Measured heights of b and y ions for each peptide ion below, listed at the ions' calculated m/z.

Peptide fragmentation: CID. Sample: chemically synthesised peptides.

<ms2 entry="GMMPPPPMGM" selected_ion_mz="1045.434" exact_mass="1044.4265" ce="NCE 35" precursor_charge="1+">
<m_z>896.3827 857.3718 839.3613 726.3314 629.2786 611.2680 532.2258 514.2152 435.1730</m_z>
<intensity>90 80 60 999 140 10 140 10 10</intensity>
<label>"b9" "y8" "b8" "y7" "y6" "b6" "y5" "b5" "y4"</label>
</ms2>

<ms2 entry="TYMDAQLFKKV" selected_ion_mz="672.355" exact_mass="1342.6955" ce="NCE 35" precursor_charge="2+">
<m_z>1226.6238 1098.5288 1079.5918 970.4339 948.5513 833.5244 823.3655 762.4872 710.2814 634.4286 621.8312 613.8156 582.2228 540.2995 521.3446 511.1857 417.2658 396.1588 381.7473 374.2762 317.7180 265.1183 246.1812</m_z>
<intensity>13 120 599 200 360 493 133 67 67 186 999 653 40 733 253 253 80 93 27 333 13 333 293</intensity>
<label>"b10" "b9" "y9" "b8" "y8" "y7" "b7" "y6" "b6" "y5" "y10²⁺" "b10²⁺" "b5" "y9²⁺" "y4" "b4" "y7²⁺" "b3" "y6²⁺" "y3" "y5²⁺" "b2" "y2"</label>
</ms2>

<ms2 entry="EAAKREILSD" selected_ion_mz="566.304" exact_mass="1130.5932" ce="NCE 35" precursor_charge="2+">
<m_z>1002.5579 931.5208 860.4836 732.3887 685.3628 501.7826 499.7851 466.2640 456.2691 430.7455 400.2191 343.1850 272.1241 201.0870</m_z>
<intensity>70 80 150 999 30 370 40 430 30 300 70 10 50 60</intensity>
<label>"y9" "y8" "y7" "y6" "b6" "y9²⁺" "b9²⁺" "y8²⁺" "b8²⁺" "y7²⁺" "b4" "b6²⁺" "b3" "b2"</label>
</ms2>

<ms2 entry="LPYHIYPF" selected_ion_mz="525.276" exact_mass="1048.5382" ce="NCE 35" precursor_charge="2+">
<m_z>936.4614 884.4665 839.4086 787.4138 624.3504 511.2664 468.7343 442.7369 426.2024 420.2080 394.2105 263.1390 211.1441 166.0863</m_z>
<intensity>30 70 30 999 160 100 130 310 170 10 30 839 10 70</intensity>
<label>"y7" "b7" "y6" "b6" "b5" "b4" "y7²⁺" "b7²⁺" "y3" "y6²⁺" "b6²⁺" "y2" "b2" "y1"</label>
</ms2>

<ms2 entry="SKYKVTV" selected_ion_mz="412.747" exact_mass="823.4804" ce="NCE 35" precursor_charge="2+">
<m_z>707.4086 609.3607 606.3610 507.2926 446.2973 379.1976 369.2314 354.2080 318.2024 219.1339 216.1343</m_z>
<intensity>110 999 100 40 90 60 80 150 20 100 300</intensity>
<label>"b6" "y5" "b5" "b4" "y4" "b3" "y6²⁺" "b6²⁺" "y3" "y2" "b2"</label>
</ms2>

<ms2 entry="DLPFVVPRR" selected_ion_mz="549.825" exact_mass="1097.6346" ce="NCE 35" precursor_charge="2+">
<m_z>924.5302 870.5308 773.4781 626.4097 572.3079 527.3412 492.3111 473.2395 435.7690 428.2728 387.2427 175.1190</m_z>
<intensity>40 30 40 50 20 60 999 20 509 90 40 40</intensity>
<label>"b8" "y7" "y6" "y5" "b5" "y4" "y8²⁺" "b4" "y7²⁺" "y3" "y6²⁺" "y1"</label>
</ms2>